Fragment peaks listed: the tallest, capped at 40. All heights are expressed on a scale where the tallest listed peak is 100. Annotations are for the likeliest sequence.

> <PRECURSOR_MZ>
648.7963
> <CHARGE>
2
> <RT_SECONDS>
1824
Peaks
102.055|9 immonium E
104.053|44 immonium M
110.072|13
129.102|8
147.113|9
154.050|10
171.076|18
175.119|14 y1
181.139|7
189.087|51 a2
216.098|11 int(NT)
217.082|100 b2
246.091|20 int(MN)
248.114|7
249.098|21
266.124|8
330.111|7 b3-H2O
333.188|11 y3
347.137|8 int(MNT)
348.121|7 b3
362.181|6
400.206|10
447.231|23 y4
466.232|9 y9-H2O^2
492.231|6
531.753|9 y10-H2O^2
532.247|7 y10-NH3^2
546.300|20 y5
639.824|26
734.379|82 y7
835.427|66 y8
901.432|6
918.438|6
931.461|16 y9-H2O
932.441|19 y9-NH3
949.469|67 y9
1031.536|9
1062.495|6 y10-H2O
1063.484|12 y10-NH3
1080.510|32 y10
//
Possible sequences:
- SEMNTSTVNSAR (very strong)
Elemental formula: C49H85N17O22S
Monoisotopic mass: 1295.5776 Da
Precursor mass error: +0.4 ppm
Taxon: Homo sapiens

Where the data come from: Sample organism: Homo sapiens. Conditions of this sample: strain: HCA2-hTert; material: primary fibroblasts; genotype: ATG7 knockout; treatment: heavy SILAC labeling (13C6 Arg, 13C6 Lys); time: 6 days of labeling; medium: SILAC MEM with 15% dialyzed FBS; setting: confluent quiescent culture. Spectra were acquired by HCD fragmentation.